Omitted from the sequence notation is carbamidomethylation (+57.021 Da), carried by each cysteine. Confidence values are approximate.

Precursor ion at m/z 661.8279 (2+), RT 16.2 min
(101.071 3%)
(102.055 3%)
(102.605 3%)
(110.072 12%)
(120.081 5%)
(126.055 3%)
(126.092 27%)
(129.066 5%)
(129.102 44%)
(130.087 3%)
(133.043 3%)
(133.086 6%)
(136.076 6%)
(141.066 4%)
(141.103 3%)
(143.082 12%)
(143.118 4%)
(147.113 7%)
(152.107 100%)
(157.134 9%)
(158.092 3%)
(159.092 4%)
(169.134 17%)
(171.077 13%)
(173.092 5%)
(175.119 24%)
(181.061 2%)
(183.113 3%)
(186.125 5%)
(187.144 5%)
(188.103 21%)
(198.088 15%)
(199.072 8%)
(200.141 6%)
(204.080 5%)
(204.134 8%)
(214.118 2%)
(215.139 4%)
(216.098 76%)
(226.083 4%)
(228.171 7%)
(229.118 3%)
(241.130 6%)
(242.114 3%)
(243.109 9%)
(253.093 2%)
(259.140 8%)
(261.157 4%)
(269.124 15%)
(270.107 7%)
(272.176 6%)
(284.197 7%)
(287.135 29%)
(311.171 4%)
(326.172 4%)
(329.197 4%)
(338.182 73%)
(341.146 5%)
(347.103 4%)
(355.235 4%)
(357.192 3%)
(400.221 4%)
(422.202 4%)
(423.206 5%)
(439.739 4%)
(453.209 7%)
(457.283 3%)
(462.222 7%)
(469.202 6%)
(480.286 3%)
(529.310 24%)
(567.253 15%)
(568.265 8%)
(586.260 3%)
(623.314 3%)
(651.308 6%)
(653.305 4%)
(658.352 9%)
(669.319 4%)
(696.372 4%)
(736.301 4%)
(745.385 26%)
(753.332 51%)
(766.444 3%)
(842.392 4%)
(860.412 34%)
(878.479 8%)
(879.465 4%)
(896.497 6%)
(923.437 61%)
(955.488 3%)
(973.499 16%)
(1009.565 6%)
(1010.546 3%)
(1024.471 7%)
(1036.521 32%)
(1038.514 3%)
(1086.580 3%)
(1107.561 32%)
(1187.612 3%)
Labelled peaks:
imm. K(ac)-NH3	126.092
imm. Y	136.076
imm. K(ac)	143.118
y1-NH3	158.092
imm. W	159.092
int(TA)	173.092
y1	175.119
a2	188.103
b2-H2O	198.088
b2-NH3	199.072
b2	216.098
a3	259.140
b3-H2O	269.124
b3-NH3	270.107
int(IK(+42.01))	284.197
b3	287.135
int(K(+42.01)W-CO)	329.197
y2	338.182
int(AIK(+42.01))	355.235
int(K(+42.01)W)	357.192
b4	400.221
y3	453.209
y6^2+	462.222
y4	567.253
int(K(+42.01)WND)	586.260
y5-NH3	736.301
y5	753.332
y6	923.437
y7	1036.521
y8	1107.561
Call: NTAIK(+42.01)WNDYR, probability 0.90
Calculated mass: 1321.6415 Da | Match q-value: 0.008 | From protein: Large ribosomal subunit assembly factor BipA (bipA, P0A3B3) | Location: 60-69 | Observed mass: 1321.641 Da | Order not shown by the fragments: N1-T2

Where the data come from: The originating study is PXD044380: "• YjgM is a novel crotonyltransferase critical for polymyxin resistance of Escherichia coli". This sample is of Escherichia coli origin. Proteolysis: trypsin. Acquisition: HCD on Q Exactive.